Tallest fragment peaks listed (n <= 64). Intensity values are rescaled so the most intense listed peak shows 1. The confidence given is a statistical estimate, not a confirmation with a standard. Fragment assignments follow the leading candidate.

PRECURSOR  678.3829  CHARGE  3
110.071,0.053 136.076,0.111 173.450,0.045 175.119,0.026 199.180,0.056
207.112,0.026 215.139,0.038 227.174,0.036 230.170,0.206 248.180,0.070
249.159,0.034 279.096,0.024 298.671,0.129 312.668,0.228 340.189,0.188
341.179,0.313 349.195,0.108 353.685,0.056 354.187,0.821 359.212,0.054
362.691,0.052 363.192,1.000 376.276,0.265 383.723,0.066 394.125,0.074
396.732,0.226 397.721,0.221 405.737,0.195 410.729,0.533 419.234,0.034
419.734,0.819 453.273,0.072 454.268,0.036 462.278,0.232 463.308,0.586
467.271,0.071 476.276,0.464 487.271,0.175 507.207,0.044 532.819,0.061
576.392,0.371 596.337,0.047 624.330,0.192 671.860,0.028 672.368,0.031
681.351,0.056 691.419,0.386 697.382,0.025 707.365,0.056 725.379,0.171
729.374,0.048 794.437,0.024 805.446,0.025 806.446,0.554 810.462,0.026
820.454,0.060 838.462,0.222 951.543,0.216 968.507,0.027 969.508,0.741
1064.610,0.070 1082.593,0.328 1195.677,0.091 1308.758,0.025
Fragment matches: y_1 +K[TMT6plex] at 376.276; y_2 +S at 463.308; y_3 +L at 576.392; y_4 +D at 691.419; y_5 +D at 806.446; y_6 +Y at 969.508; y_7 +I at 1082.593; y_8 +I at 1195.677; y_9 +L at 1308.758; b_1 +[TMT6plex]-E at 359.212; b_2 +Q at 487.271; b_3 +H at 624.330; b_3^2 at 312.668; b_4 +T at 725.379; b_4^2 at 363.192; b_5 +L at 838.462; b_5^2 at 419.734; b_6 +I at 951.543; b_6^2 at 476.276; b_7^2 +I at 532.819; b_9^2 +YD at 671.860; b_10^2 +D at 729.374; b_4-18 at 707.365; b_4-18^2 at 354.187; b_5-18 at 820.454; b_5-18^2 at 410.729; b_6-18^2 at 467.271; a_3 at 596.337; a_4 at 697.382; a_5 at 810.462; internal-LI-28 at 199.180; internal-TL at 215.139; internal-LI at 227.174; internal-YD at 279.096; internal-YDD at 394.125; internal-IYDD at 507.207; imm(H) at 110.071; imm(Y) at 136.076; whole tag at 230.170
Putative IDs:
1. [TMT6plex]-EQHTLIIYDDLSK[TMT6plex] (0.99)
Mods: a TMT 6/10/11-plex tag on the N-terminus and a TMT 6/10/11-plex tag on K13
Formula: C86[13C]8H151N19[15N]2O28
Error: +1.1 ppm
Intensity explained: 80%
Bonds covered: 12 of 12
Taxon: Arabidopsis thaliana
Precursor neutral mass: 2032.127 Da
Residues whose order the peaks leave open: none

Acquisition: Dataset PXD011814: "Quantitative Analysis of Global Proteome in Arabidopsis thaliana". The sample material stems from Arabidopsis thaliana. Sample conditions: material: seedling. Digestion protease: trypsin. Peptides were fragmented with HCD and the spectra were recorded on Q Exactive.